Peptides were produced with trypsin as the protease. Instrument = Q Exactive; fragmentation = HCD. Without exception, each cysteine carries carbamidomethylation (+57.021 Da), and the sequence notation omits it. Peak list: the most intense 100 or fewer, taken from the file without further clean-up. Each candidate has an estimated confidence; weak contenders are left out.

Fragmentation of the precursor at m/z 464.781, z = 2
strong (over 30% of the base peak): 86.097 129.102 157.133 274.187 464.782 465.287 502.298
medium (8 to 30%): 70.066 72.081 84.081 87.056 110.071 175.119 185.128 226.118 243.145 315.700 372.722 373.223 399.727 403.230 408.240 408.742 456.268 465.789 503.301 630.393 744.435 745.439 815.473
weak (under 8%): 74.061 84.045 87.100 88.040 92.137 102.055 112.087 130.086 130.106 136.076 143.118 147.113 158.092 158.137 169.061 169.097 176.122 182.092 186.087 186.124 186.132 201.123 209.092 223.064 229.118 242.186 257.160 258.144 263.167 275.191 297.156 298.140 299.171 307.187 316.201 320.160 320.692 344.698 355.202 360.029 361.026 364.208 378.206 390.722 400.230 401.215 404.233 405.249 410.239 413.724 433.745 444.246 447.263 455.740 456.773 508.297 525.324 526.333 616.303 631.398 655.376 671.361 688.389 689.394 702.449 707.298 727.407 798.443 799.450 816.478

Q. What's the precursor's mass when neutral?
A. 927.547 Da; that is (m/z − 1.00728) times 2.

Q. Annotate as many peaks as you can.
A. imm(V) 72.081, imm(E-H2O) 84.045, imm(K-NH3) 84.081, imm(L/I) 86.097, imm(N) 87.056, imm(L/I) isotope 87.100, imm(E) 102.055, imm(R-NH3) 112.087, a2 157.133, y1-NH3 158.092, a2 isotope 158.137, y1 175.119, y1 isotope 176.122, b2 185.128, internal AN 186.087, b2 isotope 186.132, internal VE-CO 201.123, internal VE 229.118, internal NK 243.145, y2-NH3 257.160, y2 274.187, y2 isotope 275.191, b3 299.171, y5-NH3(2+) 307.187, y5(2+) 315.700, y5(2+) isotope 316.201, y6-NH3(2+) 364.208, y6(2+) 372.722, y6(2+) isotope 373.223, y7-NH3(2+) 399.727, y7-NH3(2+) isotope 400.230, y3 403.230, y3 isotope 404.233, y7(2+) 408.240, y7(2+) isotope 408.742, b4-NH3 410.239, prec-NH3(2+) 456.268, prec-NH3(2+) isotope 456.773, prec(2+) 464.782, y4 502.298, y4 isotope 503.301, y5 630.393, y5 isotope 631.398, b6 655.376, y6-NH3 727.407, y6 744.435, y6 isotope 745.439, y7-NH3 798.443, y7-NH3 isotope 799.450, y7 815.473, y7 isotope 816.478

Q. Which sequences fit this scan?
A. LANKVEVR - near certain

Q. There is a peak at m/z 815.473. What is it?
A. At m/z 815.473 the ion is y7, which denotes the last 7 residues (ANKVEVR), charge 1+.

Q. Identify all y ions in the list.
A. y1, y2, y3, y4, y5, y6 and y7.

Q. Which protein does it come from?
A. Histidine--tRNA ligase (hisS, B5Y8L3, Coprothermobacter proteolyticus), residues 363 to 370.

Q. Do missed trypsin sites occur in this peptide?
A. It contains 1, located after K4.